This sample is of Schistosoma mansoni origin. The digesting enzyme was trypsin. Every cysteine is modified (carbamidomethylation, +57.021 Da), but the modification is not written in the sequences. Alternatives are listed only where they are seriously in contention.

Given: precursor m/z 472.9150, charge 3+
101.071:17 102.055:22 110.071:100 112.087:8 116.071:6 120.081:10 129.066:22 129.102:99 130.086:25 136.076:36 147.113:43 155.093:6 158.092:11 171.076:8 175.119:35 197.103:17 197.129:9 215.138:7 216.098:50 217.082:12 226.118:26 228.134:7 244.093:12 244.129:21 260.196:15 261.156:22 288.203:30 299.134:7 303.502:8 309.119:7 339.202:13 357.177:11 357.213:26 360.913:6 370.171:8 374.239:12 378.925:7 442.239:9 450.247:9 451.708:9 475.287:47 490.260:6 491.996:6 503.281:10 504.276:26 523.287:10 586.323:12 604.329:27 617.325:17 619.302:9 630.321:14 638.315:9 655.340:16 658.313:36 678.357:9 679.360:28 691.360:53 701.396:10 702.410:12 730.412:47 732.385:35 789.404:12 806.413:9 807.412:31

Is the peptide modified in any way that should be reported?
No.

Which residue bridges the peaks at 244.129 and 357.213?
They sit 113.084 apart, and that matches leucine or isoleucine (L/I) (residue mass 113.084).

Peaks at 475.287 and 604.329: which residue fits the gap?
The gap comes to 129.042. The residue that fits is glutamate (E), residue mass 129.043.

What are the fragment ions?
147.113 -> y1, 260.196 -> y2, 475.287 -> y4, 604.329 -> y5, 691.360 -> y6, 244.129 -> b2, 357.213 -> b3, 655.340 -> b6, 129.102 -> y1-H2O, 130.086 -> y1-NH3, 586.323 -> y5-H2O, 226.118 -> b2-H2O, 339.202 -> b3-H2O, 523.287 -> b5-H2O, 638.315 -> b6-NH3, 299.134 -> PSN internal, 370.171 -> PSNA internal, 101.071 -> imm Q, 102.055 -> imm E

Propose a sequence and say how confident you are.
DKLPSNASESQLK
Reliability: high, 99%

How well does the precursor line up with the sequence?
m/z (calc) = 472.9158; error = -1.7 ppm.

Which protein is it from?
Protein FAM136A (G4LVF8), residues 102 to 114.

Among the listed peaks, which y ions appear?
y1, y2, y4, y5 and y6.

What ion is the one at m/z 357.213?
Assignment for m/z 357.213: b3, i.e. the first 3 residues (DKL), charge 1+.